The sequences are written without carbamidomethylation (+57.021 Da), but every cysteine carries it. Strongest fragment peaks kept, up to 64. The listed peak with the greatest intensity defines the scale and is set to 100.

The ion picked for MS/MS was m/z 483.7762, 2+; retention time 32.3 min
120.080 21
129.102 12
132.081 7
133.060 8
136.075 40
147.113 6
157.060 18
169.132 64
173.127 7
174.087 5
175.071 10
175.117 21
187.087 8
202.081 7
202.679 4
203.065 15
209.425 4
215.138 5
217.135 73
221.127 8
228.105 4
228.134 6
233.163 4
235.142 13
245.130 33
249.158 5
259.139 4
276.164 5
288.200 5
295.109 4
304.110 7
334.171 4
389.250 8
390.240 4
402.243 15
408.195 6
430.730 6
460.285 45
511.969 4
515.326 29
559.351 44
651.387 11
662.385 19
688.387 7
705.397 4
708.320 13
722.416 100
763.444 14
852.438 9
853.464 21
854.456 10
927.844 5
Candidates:
1) LMYVAITR (prob. 0.99)
Explained intensity: 52%; Cleavages seen: 7 of 7; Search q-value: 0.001; Neutral mass: 965.538 Da; Residues whose order the peaks leave open: none
Labelled peaks:
* 136.075 = imm(Y)
* 175.117 = y1
* 215.138 = internal IT
* 217.135 = a2
* 245.130 = b2
* 259.139 = y2-NH3
* 276.164 = y2
* 295.109 = internal MY
* 334.171 = internal YVA
* 389.250 = y3
* 408.195 = b3
* 460.285 = y4
* 559.351 = y5
* 705.397 = y6-NH3
* 722.416 = y6
* 853.464 = y7

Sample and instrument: The peptides result from digestion with trypsin. How were the spectra acquired? On Orbitrap Exploris 480, using HCD.